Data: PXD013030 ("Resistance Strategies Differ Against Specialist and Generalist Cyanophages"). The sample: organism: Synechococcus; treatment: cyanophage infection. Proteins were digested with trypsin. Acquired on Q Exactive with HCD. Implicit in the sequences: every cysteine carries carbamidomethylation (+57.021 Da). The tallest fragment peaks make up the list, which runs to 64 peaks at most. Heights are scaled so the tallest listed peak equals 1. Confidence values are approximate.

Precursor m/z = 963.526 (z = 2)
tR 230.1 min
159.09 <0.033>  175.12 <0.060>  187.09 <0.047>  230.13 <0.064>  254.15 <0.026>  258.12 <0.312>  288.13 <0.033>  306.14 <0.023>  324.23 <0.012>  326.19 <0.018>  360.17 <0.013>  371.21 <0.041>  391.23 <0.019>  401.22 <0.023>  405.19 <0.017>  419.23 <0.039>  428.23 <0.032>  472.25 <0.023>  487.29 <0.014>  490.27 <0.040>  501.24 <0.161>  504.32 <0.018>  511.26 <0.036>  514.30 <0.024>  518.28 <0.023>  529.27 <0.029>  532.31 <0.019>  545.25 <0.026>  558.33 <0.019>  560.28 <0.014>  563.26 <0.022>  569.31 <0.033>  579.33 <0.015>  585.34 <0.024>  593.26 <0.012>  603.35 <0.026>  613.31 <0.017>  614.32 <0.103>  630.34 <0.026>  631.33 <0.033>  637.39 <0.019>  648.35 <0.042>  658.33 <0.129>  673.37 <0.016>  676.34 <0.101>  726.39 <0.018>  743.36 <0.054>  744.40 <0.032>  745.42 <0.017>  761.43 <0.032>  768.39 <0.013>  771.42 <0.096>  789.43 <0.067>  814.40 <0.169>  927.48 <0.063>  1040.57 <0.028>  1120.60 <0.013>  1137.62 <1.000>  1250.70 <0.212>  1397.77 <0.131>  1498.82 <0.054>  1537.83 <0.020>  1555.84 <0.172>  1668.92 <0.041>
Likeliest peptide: AWIGTFLPLIAELPNDR (99%)
PTMs: none
Chemical formula: C91H140N22O24
Bonds covered: 12 of 16
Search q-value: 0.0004
Measured neutral mass: 1925.037 Da
Order not shown by the fragments: A1-W2, A11-E12, P14-D16
Annotated peaks:
- 159.09: W immonium
- 175.12: y1
- 230.13: a2
- 258.12: b2
- 288.13: internal-GTF-H2O
- 306.14: internal-GTF
- 324.23: internal-LPL
- 371.21: b3
- 419.23: internal-IGTF
- 428.23: b4
- 501.24: y4
- 511.26: b5-H2O
- 529.27: b5
- 569.31: y10++
- 614.32: y5
- 637.39: internal-PLIAEL
- 648.35: a6
- 658.33: b6-H2O
- 676.34: b6
- 761.43: a7
- 771.42: b7-H2O
- 789.43: b7
- 814.40: y7
- 927.48: y8
- 1040.57: y9
- 1120.60: y10-NH3
- 1137.62: y10
- 1250.70: y11
- 1397.77: y12
- 1498.82: y13
- 1537.83: y14-H2O
- 1555.84: y14
- 1668.92: y15